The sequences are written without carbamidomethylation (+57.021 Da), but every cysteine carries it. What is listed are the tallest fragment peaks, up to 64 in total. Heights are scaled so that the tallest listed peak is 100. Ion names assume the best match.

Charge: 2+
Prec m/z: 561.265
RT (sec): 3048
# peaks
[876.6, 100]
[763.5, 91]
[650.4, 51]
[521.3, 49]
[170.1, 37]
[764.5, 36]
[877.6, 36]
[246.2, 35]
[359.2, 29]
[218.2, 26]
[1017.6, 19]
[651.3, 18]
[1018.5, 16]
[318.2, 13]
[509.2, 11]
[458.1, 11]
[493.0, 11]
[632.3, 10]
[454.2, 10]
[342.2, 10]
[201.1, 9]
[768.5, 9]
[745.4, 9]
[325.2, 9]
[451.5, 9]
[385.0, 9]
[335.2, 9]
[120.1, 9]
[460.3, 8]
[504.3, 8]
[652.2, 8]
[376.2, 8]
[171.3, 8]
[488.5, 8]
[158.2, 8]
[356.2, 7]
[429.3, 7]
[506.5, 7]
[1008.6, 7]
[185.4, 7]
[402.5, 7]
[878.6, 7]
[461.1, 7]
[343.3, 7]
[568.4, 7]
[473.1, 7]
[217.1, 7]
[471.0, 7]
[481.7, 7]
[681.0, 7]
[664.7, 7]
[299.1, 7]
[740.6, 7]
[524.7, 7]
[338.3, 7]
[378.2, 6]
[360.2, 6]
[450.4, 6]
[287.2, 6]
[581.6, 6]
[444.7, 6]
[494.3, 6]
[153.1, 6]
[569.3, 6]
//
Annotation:
158.2  y1-NH3
218.2  a2
246.2  b2
318.2  y2-NH3
335.2  y2
342.2  b3-NH3
359.2  b3
360.2  b3 13C
504.3  y3-NH3 or y7²⁺
521.3  y3
632.3  y4-H2O
650.4  y4
651.3  y4 13C
745.4  y5-H2O
763.5  y5
764.5  y5 13C
876.6  y6
877.6  y6 13C
Suggested sequence: NMLLEWCR
Match confidence: 0.99
Modifications: only the fixed ones
Molecular formula: C48H76N14O13S2
Monoisotopic mass: 1120.5158 Da
Matched intensity: 58%
Bond coverage: 5 of 7
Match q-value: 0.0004
Protein match: Smoothelin-like protein 1 (SMTNL1, A8MU46)
Position in protein: 382-389
Residues the ladder does not order: N1-M2, C7-R8

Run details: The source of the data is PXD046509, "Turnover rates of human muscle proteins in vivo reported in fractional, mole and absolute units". The sample is from Homo sapiens. The sample: material: vastus lateralis muscle; clinical group: healthy, physically active; treatment: daily deuterium oxide (D2O) intake; time: day 8 of D2O intake. The sample was digested using trypsin. Fragment spectra were generated by HCD and measured on Q Exactive HF. Fragments were measured at unit resolution, so match them within 0.5 m/z.